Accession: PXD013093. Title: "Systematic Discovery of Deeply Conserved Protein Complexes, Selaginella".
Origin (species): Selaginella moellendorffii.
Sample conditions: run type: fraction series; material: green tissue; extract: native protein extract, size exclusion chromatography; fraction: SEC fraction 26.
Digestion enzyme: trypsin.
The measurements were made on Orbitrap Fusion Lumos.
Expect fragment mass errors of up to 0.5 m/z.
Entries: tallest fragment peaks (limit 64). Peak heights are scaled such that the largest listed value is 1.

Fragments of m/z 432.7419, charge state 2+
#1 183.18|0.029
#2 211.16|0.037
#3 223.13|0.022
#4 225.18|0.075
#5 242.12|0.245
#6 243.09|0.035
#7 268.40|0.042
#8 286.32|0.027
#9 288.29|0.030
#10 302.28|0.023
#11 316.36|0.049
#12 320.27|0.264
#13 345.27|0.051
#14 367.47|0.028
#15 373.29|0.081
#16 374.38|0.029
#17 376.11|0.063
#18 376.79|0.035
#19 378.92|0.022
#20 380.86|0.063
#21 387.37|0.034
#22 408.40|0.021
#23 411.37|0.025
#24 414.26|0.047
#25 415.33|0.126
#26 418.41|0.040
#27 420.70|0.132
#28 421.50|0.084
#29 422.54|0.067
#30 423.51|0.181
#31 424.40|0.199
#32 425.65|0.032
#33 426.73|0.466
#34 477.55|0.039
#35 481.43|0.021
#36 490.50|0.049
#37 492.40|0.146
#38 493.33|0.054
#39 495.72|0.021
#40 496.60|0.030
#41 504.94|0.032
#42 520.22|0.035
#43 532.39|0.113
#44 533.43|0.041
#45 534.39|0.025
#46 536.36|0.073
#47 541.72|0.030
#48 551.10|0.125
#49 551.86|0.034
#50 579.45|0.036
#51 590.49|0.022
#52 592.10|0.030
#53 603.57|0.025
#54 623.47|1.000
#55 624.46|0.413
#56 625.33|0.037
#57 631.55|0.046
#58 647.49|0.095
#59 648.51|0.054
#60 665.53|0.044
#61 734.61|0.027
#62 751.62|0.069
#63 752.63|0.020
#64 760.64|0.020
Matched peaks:
mz,ion
623.47,y5
624.46,y5 isotope
242.12,b2
492.40,y4
373.29,b3
225.18,b2-NH3
493.33,y4 isotope
288.29,y2
374.38,b3 isotope
Sequences that fit:
  IQMFGIR (very high, 99%)
Calculated monoisotopic mass: 863.4687 Da
Mass error: +0.6 ppm
Explained intensity: 38%
Backbone bonds with an ion: 3 of 6
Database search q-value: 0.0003
Measured neutral mass: 863.469 Da
Order taken from the database: I1-Q2, F4-G5, I6-R7